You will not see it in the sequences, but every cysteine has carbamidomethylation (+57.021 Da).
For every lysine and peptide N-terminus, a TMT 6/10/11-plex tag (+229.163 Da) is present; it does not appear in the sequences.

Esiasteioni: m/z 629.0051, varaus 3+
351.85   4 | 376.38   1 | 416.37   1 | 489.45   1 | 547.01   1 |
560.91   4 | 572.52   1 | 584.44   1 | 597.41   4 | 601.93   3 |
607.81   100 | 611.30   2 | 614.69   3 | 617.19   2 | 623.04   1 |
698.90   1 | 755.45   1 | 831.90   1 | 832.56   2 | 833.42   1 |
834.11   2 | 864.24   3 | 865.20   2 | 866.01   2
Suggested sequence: KDECEEM(ox)LK 0.90
Mods: oxidation on M7
Elemental formula: C71[13C]12H140N15[15N]3O26S2
Calculated monoisotopic mass: 1883.9941 Da
Precursor mass error: -0.3 ppm
Explained intensity: 5%
Backbone bonds with an ion: 2 of 8
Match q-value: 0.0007
From protein: Kinetochore-associated protein 1 (KNTC1, P50748)
Observed mass: 1883.993 Da
Peak assignments: 351.85 is b2++ | 560.91 is b5++

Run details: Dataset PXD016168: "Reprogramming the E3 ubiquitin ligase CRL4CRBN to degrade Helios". organism=Homo sapiens. The sample: run type: fraction series; strain: Jurkat; material: cells; health: T-cell acute lymphoblastic leukemia cell line; time: 4 hours; tmt channels: vehicle (DMSO) x3, ALV1 1 µM, ALV2 1 µM; fraction: 24. Protease used: trypsin. MS2 spectra: CID, acquired on Orbitrap Fusion Lumos. Low-resolution MS/MS; allow 0.5 m/z on fragment masses.